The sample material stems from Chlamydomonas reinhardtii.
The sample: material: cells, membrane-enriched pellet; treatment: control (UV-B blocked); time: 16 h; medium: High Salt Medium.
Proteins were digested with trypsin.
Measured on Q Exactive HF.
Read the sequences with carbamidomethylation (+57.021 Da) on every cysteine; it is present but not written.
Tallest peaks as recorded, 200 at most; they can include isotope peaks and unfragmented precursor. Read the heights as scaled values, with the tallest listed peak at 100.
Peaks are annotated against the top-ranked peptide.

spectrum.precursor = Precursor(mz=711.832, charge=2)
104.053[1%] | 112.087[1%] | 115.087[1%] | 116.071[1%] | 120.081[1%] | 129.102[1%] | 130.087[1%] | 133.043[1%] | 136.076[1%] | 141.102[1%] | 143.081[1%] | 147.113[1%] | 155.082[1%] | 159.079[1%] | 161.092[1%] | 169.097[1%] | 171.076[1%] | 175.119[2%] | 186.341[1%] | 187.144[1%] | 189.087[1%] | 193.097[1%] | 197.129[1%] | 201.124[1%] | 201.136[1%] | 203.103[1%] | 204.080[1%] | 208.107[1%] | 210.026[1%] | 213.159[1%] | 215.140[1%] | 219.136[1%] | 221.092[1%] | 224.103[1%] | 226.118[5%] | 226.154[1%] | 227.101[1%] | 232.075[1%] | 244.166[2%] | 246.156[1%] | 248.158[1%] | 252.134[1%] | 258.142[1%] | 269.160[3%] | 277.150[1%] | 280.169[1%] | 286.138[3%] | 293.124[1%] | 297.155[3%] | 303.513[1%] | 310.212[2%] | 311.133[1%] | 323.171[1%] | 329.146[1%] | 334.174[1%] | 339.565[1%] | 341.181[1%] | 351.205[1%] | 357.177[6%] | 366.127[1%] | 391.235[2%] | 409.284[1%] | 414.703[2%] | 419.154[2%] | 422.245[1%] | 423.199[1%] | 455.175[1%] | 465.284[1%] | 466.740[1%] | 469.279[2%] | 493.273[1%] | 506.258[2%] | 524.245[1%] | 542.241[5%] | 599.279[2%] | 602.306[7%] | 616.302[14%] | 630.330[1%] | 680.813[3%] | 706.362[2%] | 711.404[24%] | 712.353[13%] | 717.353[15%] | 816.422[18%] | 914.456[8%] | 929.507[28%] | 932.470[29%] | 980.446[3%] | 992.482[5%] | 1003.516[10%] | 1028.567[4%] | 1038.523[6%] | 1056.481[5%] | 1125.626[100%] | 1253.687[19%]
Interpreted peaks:
147.113: y1 +K
244.166: y2 +P
391.235: y3 +F
506.258: y4 +D
932.470: y8
466.740: y8(2+)
1003.516: y9 +A
189.087: b2 +ST
129.102: y1-H2O
130.087: y1-NH3
226.154: y2-H2O
914.456: y8-H2O
171.076: b2-H2O
161.092: a2
120.081: immonium F
133.043: immonium C(cam)
Call: STACAPETVDFPK
Probability: 90%
Other possibilities: n/a
Modifications: only the fixed ones
Matched intensity: 15%
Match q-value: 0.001
Neutral mass: 1421.649 Da
Order not shown by the fragments: S1-T2, A3-C4, P6-V9
Probable second peptide in the scan: APGAPVLVTPGSEAR/2 at m/z 711.39, with b2 169.097, y1 175.119, b3 226.118, y2 246.156, b4 297.155, b6 493.273, y6 616.302, y7 717.353, y8 816.422, y9 929.507, y10 1028.567, y11 1125.626, y13 1253.687